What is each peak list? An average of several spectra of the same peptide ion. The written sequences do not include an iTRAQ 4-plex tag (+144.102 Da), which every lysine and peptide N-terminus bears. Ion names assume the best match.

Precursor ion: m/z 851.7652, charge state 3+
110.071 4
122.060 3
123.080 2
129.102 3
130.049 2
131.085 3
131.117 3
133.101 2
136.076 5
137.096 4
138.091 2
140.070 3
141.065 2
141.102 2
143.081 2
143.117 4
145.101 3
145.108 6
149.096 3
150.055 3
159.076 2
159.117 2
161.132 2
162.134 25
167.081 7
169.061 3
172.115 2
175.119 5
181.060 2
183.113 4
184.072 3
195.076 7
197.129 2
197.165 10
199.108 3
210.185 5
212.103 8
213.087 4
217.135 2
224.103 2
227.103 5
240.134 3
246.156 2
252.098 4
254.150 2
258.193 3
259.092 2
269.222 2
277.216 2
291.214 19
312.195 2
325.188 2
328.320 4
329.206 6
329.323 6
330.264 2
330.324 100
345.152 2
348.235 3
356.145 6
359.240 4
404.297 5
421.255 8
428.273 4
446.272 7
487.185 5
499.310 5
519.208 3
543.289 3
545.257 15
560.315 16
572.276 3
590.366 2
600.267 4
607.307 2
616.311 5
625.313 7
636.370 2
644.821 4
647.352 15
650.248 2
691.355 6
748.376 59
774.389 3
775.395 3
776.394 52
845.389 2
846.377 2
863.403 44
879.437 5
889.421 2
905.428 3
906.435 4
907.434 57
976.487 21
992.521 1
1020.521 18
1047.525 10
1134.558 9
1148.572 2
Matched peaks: 748.376 is y7 | 907.434 is b6 | 776.394 is b5 | 863.403 is y8 | 976.487 is y9 | 1020.521 is b7 | 560.315 is y5 | 647.352 is b4 | 1047.525 is y10 | 1134.558 is y11 | 421.255 is b2 | 446.272 is y4 | 691.355 is y6 | 356.145 is internal-PEE | 145.108 is tag ion | 136.076 is Y immonium | 487.185 is internal-PEEM | 227.103 is internal-PE | 879.437 is a6 | 175.119 is y1 | 600.267 is internal-PEEMI | 359.240 is y3 | 199.108 is internal-PE-CO | 543.289 is y5-NH3 | 258.193 is b1 | 519.208 is internal-YPEE | 846.377 is y8-NH3 | 141.065 is internal-TG-H2O | 259.092 is internal-EE | 246.156 is y2 | 159.076 is internal-TG | 845.389 is y8-H2O | 1148.572 is b8 | 992.521 is a7
Candidate: IYPEEMIQTGISAIDGMNSIAR
Match confidence: 0.99
Mods: only the fixed ones | Formula: C107[13C]3H181N28[15N]O36S2 | Theoretical neutral mass: 2552.2736 Da | Matched intensity: 52% | Bond coverage: 18 of 21

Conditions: The sample was taken from Plasmodium falciparum. Fragmentation technique: HCD.